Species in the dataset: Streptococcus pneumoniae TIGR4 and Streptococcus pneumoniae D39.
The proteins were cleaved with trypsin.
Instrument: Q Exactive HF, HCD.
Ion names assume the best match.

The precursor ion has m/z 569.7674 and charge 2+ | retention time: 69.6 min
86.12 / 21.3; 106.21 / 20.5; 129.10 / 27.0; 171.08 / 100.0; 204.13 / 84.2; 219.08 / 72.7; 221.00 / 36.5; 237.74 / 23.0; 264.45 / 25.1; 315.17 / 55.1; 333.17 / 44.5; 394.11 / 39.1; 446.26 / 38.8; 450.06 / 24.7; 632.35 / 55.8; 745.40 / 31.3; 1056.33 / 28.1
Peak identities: 204.13 y2, 219.08 a2, 315.17 y3-H2O, 333.17 y3, 394.11 b3, 446.26 y4, 632.35 y5
Peptide call: DMM(+15.99)LWLEGK
Match confidence: strong, 85%
Other possibilities: DM(+15.99)MLWLEGK (very weak, 15%)
Too few site-determining ions to place the modification firmly.
Modifications: oxidation on M3; Elemental formula: C50H79N11O15S2; Monoisotopic mass: 1137.5199 Da; Intensity explained: 54%; Bonds covered: 5 of 8; Order not shown by the fragments: D1-M3, G8-K9